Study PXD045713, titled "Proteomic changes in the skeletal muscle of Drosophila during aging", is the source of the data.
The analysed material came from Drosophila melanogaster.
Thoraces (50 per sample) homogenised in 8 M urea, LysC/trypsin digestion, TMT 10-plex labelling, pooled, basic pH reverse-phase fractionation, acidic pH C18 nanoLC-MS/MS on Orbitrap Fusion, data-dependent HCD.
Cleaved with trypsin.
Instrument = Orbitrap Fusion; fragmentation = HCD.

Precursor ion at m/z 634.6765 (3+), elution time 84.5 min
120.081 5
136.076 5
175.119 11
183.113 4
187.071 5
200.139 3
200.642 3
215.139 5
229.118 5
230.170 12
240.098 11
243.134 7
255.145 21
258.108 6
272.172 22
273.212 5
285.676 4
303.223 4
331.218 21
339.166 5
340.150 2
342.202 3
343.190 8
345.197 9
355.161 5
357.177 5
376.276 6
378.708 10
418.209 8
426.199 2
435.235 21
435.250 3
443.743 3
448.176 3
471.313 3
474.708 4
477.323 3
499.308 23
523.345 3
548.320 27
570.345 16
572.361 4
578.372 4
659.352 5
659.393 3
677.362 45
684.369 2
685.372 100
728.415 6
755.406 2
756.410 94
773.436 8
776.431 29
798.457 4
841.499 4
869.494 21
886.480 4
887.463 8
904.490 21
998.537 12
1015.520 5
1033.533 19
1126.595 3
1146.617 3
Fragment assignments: 136.076 = imm(Y), 175.119 = y(1)+, 187.071 = int. AD, 215.139 = int. LE-CO, 229.118 = int. VE, 230.170 = tag ion, 240.098 = int. EQ-H2O, 243.134 = int. LE, 255.145 = y(2)-NH3+, 258.108 = int. EQ, 272.172 = y(2)+, 303.223 = a(1)+, 331.218 = b(1)+, 339.166 = int. EQV-H2O, 342.202 = int. VEI, 355.161 = int. PAAD, 357.177 = int. EQV, 418.209 = y(3)-NH3+, 426.199 = int. PAADA, 435.235 = y(3)+, 443.743 = y(7)-H2O++, 471.313 = a(3)+, 499.308 = b(3)+, 548.320 = y(4)+, 570.345 = b(4)+, 659.352 = y(5)-H2O+, 677.362 = y(5)+, 685.372 = b(5)+, 728.415 = a(6)+, 756.410 = b(6)+, 776.431 = y(6)+, 841.499 = a(7)+, 869.494 = b(7)+, 886.480 = y(7)-H2O+, 887.463 = y(7)-NH3+, 904.490 = y(7)+, 998.537 = b(8)+, 1015.520 = y(8)-H2O+, 1033.533 = y(8)+, 1126.595 = b(9)+, 1146.617 = y(9)+
Peptide candidates: {"[+229.1629]-TPAADALEQVEIYPR": 0.99}
Molecular formula: C82[13C]4H137N20[15N]O27
Monoisotopic mass: 1901.0097 Da
Intensity explained: 86%
Cleavages seen: 13 of 14
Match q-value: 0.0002
Precursor neutral mass: 1901.008 Da
Order taken from the database: P2-A3
Probably mixed in: [+229.1629]-LTTNNFALGYTTK[+229.1629], charge 3, m/z 634.70; its peaks: 376.276 = y(1)+, 477.323 = y(2)+, 578.372 = y(3)+, 659.393 = b(4)+, 773.436 = b(5)+, 798.457 = y(5)+